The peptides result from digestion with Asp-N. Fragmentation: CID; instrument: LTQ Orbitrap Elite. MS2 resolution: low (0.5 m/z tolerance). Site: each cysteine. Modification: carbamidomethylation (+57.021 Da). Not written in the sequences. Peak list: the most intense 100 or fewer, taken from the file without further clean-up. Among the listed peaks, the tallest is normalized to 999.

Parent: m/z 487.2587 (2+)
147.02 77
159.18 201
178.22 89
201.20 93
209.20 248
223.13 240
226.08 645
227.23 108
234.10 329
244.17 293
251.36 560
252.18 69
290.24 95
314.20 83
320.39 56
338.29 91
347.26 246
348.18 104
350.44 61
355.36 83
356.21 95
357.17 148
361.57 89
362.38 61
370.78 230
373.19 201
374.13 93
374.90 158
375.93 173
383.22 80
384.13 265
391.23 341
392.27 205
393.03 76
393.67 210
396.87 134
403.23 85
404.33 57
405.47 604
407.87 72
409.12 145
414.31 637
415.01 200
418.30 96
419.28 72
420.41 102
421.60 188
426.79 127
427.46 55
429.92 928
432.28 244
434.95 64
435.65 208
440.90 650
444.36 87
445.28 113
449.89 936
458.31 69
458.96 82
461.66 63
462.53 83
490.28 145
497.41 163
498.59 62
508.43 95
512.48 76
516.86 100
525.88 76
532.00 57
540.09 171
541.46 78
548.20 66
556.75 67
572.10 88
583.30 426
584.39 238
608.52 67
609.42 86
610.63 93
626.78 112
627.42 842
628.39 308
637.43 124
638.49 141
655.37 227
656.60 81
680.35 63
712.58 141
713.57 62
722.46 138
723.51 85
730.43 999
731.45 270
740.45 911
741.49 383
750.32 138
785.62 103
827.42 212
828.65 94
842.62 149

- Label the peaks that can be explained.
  {"147.02": "y2 +AG", "234.10": "y3 +S", "347.26": "y4 +I", "583.30": "y6 +VH", "730.43": "y7 +F", "429.92": "y8++ +K", "244.17": "b2 +DK", "391.23": "b3 +F", "490.28": "b4 +V", "627.42": "b5 +H", "740.45": "b6 +I", "827.42": "b7 +S", "414.31": "b7++", "449.89": "b8++ +A", "226.08": "b2-H2O", "373.19": "b3-H2O", "722.46": "b6-H2O", "628.39": "b5 isotope", "731.45": "y7 isotope", "741.49": "b6 isotope"}

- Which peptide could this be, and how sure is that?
  DKFVHISAG
Certainty: confident, 99%

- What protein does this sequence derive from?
  Uridylate kinase (SPCC1795.05c, O59771), residues 27 to 35.